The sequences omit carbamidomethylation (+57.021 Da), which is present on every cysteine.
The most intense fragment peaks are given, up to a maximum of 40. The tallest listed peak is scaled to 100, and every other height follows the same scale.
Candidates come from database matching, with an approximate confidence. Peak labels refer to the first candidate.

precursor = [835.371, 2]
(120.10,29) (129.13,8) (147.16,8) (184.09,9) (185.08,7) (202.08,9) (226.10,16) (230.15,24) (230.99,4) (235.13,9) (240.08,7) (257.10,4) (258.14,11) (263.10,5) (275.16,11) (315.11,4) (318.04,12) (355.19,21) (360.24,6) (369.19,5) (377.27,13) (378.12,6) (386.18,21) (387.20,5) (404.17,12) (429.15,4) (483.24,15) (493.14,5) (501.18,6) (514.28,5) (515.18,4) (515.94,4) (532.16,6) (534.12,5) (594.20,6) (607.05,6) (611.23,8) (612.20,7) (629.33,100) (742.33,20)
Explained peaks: {"147.16": "y1 +K", "275.16": "y2 +Q", "404.17": "y3 +E", "629.33": "y5 +PQ", "742.33": "y6 +L", "230.15": "b2 +ND", "377.27": "b3 +F", "607.05": "b5 +DD", "129.13": "y1-H2O", "257.10": "y2-H2O", "258.14": "y2-NH3", "386.18": "y3-H2O", "514.28": "y4-H2O", "611.23": "y5-H2O", "360.24": "b3-NH3", "202.08": "a2", "120.10": "imm(F)"}
Rank 1: NDFDDSSFLPQEQK 0.99
Modifications: none; Elemental formula: C72H104N18O28; Calculated monoisotopic mass: 1668.7267 Da; Share of listed intensity explained: 63%; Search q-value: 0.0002

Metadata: Protease: trypsin. The instrument in this experiment was Orbitrap Fusion Lumos. Low-resolution MS/MS; allow 0.5 m/z on fragment masses.